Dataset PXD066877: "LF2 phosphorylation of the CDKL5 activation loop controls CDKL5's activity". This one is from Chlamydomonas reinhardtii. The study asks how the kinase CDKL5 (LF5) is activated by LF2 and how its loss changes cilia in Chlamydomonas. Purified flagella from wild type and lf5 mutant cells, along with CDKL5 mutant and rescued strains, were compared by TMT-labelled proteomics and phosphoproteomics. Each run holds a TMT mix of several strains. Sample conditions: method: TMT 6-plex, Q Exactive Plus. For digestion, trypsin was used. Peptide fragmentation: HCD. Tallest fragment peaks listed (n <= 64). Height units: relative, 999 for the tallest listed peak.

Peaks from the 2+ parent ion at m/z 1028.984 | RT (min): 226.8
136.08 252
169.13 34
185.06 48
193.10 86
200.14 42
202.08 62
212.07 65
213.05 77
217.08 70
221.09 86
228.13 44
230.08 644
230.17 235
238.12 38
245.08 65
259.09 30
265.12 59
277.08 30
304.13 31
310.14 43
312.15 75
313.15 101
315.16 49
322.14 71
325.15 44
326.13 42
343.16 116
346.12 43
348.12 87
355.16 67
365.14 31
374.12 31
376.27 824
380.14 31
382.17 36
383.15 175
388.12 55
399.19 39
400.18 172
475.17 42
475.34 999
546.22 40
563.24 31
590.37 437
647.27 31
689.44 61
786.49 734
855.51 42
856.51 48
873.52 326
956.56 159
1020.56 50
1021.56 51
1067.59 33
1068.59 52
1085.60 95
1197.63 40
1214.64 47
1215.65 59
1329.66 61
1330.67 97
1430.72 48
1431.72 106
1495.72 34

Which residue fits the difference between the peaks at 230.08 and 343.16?
They sit 113.08 apart, and that matches leucine or isoleucine (L/I) (residue mass 113.08).

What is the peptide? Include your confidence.
DNLGYTDEEM[+15.9949]SPVDVK[+229.1629] - 99%

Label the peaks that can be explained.
136.08 = Imm-Y, 193.10 = internal GY-CO, 200.14 = internal NL-CO, 202.08 = a2, 212.07 = b2-H2O, 213.05 = b2-NH3, 217.08 = internal TD, 221.09 = internal GY, 228.13 = internal NL, 230.08 = b2, 230.17 = tag ion, 245.08 = internal DE, 259.09 = internal EE, 265.12 = internal YT, 277.08 = internal EM[+15.9949], 304.13 = internal GYT-H2O, 312.15 = internal PVD, 315.16 = a3, 322.14 = internal GYT, 325.15 = b3-H2O, 326.13 = b3-NH3, 343.16 = b3, 346.12 = internal TDE, 374.12 = internal DEE, 376.27 = y1, 380.14 = internal YTD, 382.17 = b4-H2O, 383.15 = b4-NH3, 399.19 = internal SPVD, 400.18 = b4, 475.17 = internal TDEE, 475.34 = y2, 546.22 = b5-NH3, 563.24 = b5, 590.37 = y3, 647.27 = b6-NH3, 689.44 = y4, 786.49 = y5, 855.51 = y6-H2O, 873.52 = y6, 956.56 = y7-CH4SO, 1020.56 = y7, 1021.56 = y7 iso1, 1085.60 = y8-CH4SO, 1214.64 = y9-CH4SO, 1215.65 = y9-CH4SO iso1, 1329.66 = y10-CH4SO, 1330.67 = y10-CH4SO iso1, 1430.72 = y11-CH4SO